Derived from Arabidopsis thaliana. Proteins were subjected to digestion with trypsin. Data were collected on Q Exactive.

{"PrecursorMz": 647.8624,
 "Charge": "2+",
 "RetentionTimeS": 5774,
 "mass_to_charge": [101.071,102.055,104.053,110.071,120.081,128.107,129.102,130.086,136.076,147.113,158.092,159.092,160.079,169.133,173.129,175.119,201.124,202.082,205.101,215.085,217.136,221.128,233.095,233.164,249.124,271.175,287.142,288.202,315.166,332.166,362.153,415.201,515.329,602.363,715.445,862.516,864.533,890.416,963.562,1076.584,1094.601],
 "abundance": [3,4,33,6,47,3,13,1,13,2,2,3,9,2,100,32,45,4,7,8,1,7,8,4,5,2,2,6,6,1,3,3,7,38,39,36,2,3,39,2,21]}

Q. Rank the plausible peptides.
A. SLMTFLSNILR, probability 99%

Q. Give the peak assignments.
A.
104.053: imm M
120.081: imm F
158.092: y1-NH3
173.129: a2
175.119: y1
201.124: b2
202.082: SN internal
205.101: MT-CO internal
215.085: MT-H2O internal
221.128: TF-CO internal
233.095: MT internal
249.124: TF internal
271.175: y2-NH3
288.202: y2
315.166: LSN internal
332.166: b3
415.201: b4-H2O
515.329: y4
602.363: y5
715.445: y6
862.516: y7
963.562: y8
1076.584: y9-H2O
1094.601: y9

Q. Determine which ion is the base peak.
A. At m/z 173.129 the ion is a2, which denotes the first 2 residues (SL), charge 1+, minus CO.

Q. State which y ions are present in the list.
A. y1, y2, y4, y5, y6, y7, y8 and y9.

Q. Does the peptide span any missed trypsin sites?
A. None present.